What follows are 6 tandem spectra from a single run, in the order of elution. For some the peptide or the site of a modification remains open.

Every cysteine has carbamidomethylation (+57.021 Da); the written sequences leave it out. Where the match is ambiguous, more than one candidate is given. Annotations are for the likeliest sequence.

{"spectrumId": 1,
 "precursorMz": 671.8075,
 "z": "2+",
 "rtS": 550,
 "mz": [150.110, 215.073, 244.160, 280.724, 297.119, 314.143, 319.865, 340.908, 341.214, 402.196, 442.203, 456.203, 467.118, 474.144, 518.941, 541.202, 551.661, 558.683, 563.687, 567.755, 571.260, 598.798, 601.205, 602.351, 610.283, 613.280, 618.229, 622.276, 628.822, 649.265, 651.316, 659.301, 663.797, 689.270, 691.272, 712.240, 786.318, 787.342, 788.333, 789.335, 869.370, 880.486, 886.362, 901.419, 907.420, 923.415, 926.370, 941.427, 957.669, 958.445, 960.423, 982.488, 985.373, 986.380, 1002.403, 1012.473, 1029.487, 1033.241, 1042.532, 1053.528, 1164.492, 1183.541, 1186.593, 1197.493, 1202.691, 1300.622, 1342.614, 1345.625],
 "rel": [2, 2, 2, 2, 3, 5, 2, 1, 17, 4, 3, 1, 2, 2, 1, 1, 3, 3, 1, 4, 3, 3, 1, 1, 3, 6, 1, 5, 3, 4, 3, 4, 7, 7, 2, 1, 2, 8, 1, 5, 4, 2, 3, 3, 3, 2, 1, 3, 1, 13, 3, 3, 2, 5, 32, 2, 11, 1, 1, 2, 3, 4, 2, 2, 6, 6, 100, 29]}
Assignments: none made
Top candidate: no peptide assigned

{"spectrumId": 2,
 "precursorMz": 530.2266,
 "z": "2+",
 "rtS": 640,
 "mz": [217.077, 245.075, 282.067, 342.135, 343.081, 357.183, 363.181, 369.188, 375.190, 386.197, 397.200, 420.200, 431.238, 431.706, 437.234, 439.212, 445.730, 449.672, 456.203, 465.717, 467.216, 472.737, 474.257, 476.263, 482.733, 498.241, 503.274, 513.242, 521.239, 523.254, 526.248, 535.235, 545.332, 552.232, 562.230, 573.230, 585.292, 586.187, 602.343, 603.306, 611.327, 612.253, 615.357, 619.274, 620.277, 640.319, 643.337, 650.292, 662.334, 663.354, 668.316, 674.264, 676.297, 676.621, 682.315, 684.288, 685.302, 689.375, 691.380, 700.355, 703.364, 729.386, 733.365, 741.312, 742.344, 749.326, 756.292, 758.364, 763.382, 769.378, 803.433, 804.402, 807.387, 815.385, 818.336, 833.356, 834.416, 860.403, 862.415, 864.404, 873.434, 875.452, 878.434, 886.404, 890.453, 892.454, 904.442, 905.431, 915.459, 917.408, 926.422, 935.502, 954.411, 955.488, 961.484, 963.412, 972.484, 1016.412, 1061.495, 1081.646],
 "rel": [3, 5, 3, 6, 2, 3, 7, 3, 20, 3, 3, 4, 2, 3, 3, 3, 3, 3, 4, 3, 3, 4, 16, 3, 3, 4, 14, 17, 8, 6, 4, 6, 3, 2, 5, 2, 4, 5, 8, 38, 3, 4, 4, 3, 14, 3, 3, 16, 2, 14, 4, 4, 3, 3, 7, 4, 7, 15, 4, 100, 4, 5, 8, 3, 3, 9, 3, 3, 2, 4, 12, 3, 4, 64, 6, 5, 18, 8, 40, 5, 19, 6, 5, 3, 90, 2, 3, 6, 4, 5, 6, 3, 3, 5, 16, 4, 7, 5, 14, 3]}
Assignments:
m/z 375.190: y3 +AER
m/z 474.257: y4 +V
m/z 603.306: y5 +E
m/z 700.355: y6 +P
m/z 815.385: y7 +D
m/z 245.075: b2 +DE
m/z 586.187: b5 +DPE
m/z 756.292: b7 +VA
m/z 357.183: y3-H2O
m/z 585.292: y5-H2O
m/z 926.422: y8-H2O
m/z 217.077: a2
m/z 526.248: internal PEVAE
Top candidate: DEDPEVAER (prob. 0.75); else anything else (prob. 0.25)

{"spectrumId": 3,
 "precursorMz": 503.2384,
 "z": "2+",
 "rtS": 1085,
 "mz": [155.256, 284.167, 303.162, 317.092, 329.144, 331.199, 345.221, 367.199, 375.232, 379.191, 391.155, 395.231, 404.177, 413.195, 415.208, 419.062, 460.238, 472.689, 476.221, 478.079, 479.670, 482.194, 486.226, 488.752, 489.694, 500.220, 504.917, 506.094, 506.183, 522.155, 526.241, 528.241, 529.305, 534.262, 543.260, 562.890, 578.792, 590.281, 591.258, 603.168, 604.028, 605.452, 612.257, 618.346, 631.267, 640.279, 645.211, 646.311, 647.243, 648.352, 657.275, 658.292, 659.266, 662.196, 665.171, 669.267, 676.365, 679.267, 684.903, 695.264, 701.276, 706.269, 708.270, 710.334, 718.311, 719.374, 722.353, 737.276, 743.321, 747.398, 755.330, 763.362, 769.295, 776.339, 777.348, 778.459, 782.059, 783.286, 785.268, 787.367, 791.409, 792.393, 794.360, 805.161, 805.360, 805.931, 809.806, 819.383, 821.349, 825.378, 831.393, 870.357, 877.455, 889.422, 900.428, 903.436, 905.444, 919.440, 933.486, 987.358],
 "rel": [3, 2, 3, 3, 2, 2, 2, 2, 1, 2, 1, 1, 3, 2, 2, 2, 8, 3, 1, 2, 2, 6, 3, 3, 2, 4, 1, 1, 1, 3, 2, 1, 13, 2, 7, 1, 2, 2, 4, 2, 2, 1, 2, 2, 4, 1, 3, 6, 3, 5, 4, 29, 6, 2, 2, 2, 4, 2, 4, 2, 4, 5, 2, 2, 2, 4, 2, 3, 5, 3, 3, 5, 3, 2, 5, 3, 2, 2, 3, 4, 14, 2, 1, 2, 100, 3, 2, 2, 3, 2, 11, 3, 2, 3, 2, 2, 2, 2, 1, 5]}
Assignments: none made
Top candidate: no confident match

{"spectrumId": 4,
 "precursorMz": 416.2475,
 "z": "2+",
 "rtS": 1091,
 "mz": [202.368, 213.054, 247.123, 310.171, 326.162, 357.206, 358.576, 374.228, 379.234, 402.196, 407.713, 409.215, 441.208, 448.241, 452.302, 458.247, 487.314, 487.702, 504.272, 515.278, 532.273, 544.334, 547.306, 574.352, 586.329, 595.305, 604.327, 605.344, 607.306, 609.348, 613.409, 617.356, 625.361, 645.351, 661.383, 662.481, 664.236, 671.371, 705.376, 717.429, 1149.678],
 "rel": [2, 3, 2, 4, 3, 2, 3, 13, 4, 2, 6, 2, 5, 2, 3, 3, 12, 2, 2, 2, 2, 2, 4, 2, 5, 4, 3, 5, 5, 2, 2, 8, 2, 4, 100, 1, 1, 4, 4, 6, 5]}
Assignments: none made
Top candidate: no reliable match

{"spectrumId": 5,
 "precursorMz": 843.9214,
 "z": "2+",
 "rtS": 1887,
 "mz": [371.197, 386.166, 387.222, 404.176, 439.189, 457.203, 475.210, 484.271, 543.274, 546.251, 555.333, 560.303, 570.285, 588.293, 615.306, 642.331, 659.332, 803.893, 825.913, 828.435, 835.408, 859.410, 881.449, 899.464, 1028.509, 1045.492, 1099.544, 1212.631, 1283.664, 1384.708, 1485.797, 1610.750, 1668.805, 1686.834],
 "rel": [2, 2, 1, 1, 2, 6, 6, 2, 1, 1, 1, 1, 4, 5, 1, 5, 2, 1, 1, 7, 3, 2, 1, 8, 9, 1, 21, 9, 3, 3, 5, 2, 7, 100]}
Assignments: none made
Top candidate: no reliable match

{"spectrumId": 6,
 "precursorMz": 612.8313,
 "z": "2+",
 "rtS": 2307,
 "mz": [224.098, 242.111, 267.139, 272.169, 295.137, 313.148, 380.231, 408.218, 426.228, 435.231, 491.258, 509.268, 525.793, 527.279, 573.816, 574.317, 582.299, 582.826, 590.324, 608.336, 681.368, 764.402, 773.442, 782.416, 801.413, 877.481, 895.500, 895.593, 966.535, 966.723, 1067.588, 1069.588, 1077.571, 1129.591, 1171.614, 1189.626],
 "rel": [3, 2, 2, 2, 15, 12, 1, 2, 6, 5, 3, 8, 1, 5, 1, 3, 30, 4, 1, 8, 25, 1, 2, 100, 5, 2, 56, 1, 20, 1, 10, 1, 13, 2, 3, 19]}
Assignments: none made
Top candidate: not identified

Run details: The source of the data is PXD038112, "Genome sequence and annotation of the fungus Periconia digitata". Taxon: Periconia digitata. Sample conditions: strain: Y3 (CNCM I-4278); material: mycelium. The protease here was trypsin. The mass spectrometer used for acquisition was timsTOF Pro.